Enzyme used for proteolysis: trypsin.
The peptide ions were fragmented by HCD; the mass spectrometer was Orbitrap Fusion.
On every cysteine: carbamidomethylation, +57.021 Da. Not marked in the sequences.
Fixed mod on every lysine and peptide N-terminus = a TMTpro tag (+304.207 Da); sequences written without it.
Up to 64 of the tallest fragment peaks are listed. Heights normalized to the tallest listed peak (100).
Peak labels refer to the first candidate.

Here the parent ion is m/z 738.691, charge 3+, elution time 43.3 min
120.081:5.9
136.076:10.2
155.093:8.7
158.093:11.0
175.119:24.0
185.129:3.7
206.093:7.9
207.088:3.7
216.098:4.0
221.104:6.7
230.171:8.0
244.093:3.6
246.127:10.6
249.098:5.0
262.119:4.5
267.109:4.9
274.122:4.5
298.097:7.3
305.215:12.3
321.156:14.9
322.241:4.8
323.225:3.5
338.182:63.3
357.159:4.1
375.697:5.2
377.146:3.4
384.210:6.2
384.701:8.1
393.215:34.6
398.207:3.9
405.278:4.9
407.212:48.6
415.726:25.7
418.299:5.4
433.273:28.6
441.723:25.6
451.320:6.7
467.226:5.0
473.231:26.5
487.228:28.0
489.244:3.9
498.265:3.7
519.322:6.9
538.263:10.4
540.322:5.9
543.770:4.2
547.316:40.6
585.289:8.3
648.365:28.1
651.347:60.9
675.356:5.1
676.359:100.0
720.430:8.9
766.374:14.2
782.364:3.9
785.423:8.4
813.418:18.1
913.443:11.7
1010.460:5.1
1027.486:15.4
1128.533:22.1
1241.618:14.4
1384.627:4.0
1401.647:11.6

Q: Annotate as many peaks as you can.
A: 175.119 -> y1, 338.182 -> y2, 467.226 -> y3, 538.263 -> y4, 651.347 -> y5, 766.374 -> y6, 913.443 -> y7, 1027.486 -> y8, 1128.533 -> y9, 1241.618 -> y10, 1401.647 -> y11, 433.273 -> b1, 547.316 -> b2, 676.359 -> b3, 813.418 -> b4, 407.212 -> b4++, 487.228 -> b5++, 543.770 -> b6++, 782.364 -> b10++, 158.093 -> y1-NH3, 321.156 -> y2-NH3, 1010.460 -> y8-NH3, 1384.627 -> y11-NH3, 398.207 -> b4-H2O++, 585.289 -> b7-H2O++, 405.278 -> a1, 519.322 -> a2, 648.365 -> a3, 785.423 -> a4, 185.129 -> internal LA, 216.098 -> internal TN, 244.093 -> internal NE, 246.127 -> internal CL-CO, 249.098 -> internal EH-H2O, 262.119 -> internal NF, 267.109 -> internal EH, 274.122 -> internal CL, 298.097 -> internal HC, 377.146 -> internal NFD, 120.081 -> immonium F, 136.076 -> immonium Y, 305.215 -> cleaved tag

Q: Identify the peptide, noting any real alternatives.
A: {"QNEHCLTNFDLAEYR": "99%"}